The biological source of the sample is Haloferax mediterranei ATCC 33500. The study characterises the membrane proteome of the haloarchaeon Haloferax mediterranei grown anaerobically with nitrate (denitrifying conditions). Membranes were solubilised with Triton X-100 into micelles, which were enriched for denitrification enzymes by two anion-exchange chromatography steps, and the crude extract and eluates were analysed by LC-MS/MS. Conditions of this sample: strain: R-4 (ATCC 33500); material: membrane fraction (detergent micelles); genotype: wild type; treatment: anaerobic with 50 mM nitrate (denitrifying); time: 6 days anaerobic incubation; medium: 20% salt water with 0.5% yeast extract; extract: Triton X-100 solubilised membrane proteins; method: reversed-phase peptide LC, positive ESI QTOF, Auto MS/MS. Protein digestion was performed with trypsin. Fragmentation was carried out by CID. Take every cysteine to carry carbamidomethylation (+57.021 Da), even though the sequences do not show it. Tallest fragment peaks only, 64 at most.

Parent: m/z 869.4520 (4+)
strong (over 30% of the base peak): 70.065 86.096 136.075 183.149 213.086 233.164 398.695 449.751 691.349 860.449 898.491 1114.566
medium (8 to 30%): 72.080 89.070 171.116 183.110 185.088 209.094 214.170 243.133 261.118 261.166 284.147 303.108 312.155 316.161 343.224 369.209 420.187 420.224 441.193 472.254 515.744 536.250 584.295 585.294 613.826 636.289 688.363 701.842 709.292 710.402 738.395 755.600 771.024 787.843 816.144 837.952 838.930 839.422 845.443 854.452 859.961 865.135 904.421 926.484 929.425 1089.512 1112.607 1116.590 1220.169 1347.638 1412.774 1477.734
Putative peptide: FIPGTLTNPDYAGYIEPDVVVVTDPIGDAQAVK
How sure: 60%
Lower-ranked matches: something unlisted, 40%
Measured neutral mass: 3473.779 Da
What each peak is: 688.363 (y(7)+) | 898.491 (y(9)+ +PI) | 449.751 (y(9)++) | 1114.566 (y(11)+ +TD) | 926.484 (y(18)++) | 1347.638 (b(13)+) | 233.164 (a(2)+) | 312.155 (internal PDV) | 369.209 (internal IPGT) | 441.193 (internal EPDV) | 70.065 (Imm-P) | 72.080 (Imm-V) | 86.096 (Imm-L/I) | 136.075 (Imm-Y)